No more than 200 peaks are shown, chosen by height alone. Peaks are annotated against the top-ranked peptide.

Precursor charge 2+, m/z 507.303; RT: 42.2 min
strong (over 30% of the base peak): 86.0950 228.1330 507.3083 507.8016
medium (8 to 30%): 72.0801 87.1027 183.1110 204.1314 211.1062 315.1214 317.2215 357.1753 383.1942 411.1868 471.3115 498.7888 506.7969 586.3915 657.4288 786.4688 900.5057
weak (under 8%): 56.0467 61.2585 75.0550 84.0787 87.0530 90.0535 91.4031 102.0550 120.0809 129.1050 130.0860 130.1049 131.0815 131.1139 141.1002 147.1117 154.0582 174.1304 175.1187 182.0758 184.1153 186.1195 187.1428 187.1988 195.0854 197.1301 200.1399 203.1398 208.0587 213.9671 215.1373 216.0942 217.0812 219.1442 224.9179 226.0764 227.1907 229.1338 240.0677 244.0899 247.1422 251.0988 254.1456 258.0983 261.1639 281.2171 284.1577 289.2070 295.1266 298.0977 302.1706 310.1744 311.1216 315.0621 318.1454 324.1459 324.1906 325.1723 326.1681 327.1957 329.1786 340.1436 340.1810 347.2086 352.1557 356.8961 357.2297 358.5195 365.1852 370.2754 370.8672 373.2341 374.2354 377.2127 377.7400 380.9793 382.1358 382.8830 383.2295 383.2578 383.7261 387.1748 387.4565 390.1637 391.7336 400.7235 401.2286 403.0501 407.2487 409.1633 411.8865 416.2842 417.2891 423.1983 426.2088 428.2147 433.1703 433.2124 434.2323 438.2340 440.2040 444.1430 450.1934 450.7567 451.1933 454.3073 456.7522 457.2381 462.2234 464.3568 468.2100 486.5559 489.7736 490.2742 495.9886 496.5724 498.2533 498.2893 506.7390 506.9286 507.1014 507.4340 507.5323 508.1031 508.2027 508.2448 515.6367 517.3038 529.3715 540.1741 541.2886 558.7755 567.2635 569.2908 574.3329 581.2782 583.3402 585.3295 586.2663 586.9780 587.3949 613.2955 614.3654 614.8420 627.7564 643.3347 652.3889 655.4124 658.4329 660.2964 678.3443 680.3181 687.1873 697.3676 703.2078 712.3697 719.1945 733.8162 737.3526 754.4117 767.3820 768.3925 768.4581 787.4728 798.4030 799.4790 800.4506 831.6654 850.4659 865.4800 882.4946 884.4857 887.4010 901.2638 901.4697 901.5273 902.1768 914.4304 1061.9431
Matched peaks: V immonium = 72.0801 | L/I immonium = 86.0950 | E immonium = 102.0550 | y1-17 = 130.0860 | y1 = 147.1117 | a2 = 200.1399 | y2 = 204.1314 | b2-17 = 211.1062 | b2 = 228.1330 | b2 isotope = 229.1338 | int(NE) = 244.0899 | y3 = 317.2215 | a3 = 329.1786 | b3-17 = 340.1436 | b3 = 357.1753 | b4-17 = 411.1868 | y4 = 416.2842 | y4 isotope = 417.2891 | b4 = 428.2147 | y9^2 = 450.7567 | b5-17 = 468.2100 | p-18^2 = 498.2893 | p-17^2 = 498.7888 | y5 = 529.3715 | y6 = 586.3915 | y6 isotope = 587.3949 | y7 = 657.4288 | y7 isotope = 658.4329 | y8-18 = 768.4581 | y8 = 786.4688 | y8 isotope = 787.4728 | b9-17 = 850.4659 | y9-18 = 882.4946 | y9 = 900.5057
Possible sequences: {"INEAGIVLGK": "firm"}
Elemental formula: C45H80N12O14 | Explained intensity: 36% | Protein: 2-isopropylmalate synthase (L484_024708, W9R4M5) | Stretches of unproven order: none

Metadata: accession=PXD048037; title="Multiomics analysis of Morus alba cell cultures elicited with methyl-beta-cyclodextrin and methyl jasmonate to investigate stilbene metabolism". The sample was taken from Morus alba. Recorded for this sample: material: suspension culture cells; extract: total protein, phenol extraction, tryptic digest. Enzyme used for proteolysis: trypsin. Precursors were fragmented using CID; instrument: 6550 iFunnel Q-TOF LC/MS.